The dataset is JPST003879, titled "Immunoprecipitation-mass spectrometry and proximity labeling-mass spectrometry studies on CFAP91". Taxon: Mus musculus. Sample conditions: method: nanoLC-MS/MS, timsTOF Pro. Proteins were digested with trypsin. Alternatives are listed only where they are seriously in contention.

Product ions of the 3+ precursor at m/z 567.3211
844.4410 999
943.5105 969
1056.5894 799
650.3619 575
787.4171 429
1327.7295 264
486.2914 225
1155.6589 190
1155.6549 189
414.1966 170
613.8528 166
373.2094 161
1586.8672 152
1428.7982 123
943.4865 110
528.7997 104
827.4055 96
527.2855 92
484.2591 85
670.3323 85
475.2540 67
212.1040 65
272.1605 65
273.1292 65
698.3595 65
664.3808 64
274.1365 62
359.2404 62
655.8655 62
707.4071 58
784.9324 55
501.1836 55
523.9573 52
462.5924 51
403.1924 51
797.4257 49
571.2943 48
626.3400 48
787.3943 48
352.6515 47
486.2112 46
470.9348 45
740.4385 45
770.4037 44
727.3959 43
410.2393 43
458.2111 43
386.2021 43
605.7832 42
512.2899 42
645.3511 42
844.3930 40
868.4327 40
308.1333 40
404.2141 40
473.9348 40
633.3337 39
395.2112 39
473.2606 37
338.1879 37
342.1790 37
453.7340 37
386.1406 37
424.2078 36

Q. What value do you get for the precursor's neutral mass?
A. Computed: 1698.941 Da. Method: (m/z − 1.00728) × 3.

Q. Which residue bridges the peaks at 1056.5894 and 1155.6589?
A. It works out to 99.0695, which fits valine (V) (residue mass 99.0684).

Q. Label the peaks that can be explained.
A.
272.1605 → b(3)
359.2404 → y(3)
373.2094 → b(4)
486.2112 → int GHYQ
527.2855 → b(6)-H2O
528.7997 → y(9)++
613.8528 → y(11)++
633.3337 → y(5)-NH3
650.3619 → y(5)
655.8655 → y(12)-NH3++
664.3808 → y(12)++
770.4037 → y(6)-NH3
784.9324 → y(15)-H2O++
787.4171 → y(6)
827.4055 → y(7)-NH3
844.4410 → y(7)
943.5105 → y(8)
1056.5894 → y(9)
1155.6589 → y(10)
1428.7982 → y(13)
1586.8672 → y(15)

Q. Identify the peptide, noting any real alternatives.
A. LGTTTAVIVGHYQLAR (confidence 0.99)